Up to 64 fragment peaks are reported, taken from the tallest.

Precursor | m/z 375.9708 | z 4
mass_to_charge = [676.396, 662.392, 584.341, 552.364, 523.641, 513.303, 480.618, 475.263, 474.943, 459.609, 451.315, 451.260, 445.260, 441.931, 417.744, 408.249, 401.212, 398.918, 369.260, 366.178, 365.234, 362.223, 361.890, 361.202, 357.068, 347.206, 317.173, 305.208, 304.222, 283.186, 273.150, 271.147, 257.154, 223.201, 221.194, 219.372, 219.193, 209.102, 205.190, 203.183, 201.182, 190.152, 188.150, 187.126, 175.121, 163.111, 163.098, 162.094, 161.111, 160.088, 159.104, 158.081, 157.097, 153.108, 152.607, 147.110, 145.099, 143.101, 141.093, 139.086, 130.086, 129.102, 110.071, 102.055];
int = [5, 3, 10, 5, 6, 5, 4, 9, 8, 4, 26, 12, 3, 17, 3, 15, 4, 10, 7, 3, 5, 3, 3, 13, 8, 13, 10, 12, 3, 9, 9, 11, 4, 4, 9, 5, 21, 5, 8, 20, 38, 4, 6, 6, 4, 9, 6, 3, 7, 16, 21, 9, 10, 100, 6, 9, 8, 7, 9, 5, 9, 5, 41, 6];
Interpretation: [+304.2054]-AHAHLDTK[+304.2054] (very likely)
Monoisotopic mass: 1499.8670 Da
Precursor error: -8.6 ppm
Share of listed intensity explained: 20%
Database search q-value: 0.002
From protein: Glucosidase II subunit alpha (C7M84_001073, A0A3R7PRD0)
Protein positions: 650-657
Precursor neutral mass: 1499.854 Da
Residues the ladder does not order: A1-H2
Matched peaks:
- imm H, 110.071
- b2 2+, 257.154
- cleaved tag, 305.208
- b6 3+, 317.173
- b4 2+, 361.202
- b5 2+, 417.744
- y1, 451.315
- b6 2+, 475.263
- b2, 513.303
- y2, 552.364
- b3, 584.341

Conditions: The sample derives from Penaeus vannamei. Conditions of this sample: material: hepatopancreas; treatment: white spot syndrome virus infection; time: 12 h post infection. Protease for the digest: trypsin. The peptides were measured on Q Exactive HF.